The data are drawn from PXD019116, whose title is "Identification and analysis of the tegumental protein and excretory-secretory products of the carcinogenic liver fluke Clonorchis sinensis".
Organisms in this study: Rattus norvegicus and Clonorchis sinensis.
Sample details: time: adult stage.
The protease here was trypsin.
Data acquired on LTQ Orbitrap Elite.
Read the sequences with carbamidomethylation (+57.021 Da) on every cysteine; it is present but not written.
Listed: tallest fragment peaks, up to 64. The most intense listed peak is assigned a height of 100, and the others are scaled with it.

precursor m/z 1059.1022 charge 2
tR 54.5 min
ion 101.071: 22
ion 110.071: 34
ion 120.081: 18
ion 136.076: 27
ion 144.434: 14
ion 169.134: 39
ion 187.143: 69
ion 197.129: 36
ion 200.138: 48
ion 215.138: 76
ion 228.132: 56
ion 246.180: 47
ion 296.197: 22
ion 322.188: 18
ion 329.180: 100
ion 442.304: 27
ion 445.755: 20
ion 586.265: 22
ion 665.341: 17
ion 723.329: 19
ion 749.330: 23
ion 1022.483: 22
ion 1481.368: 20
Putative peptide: TLNLVLDELDLHWIPVVK
P(correct): 0.40
Also possible: none found
Identified fragments: b3 = 329.18 | b2 = 215.14 | a2 = 187.14 | internal LN = 228.13 | internal LN-CO = 200.14 | y2 = 246.18 | b2-H2O = 197.13 | imm. H = 110.07 | y4 = 442.30 | internal PVV = 296.20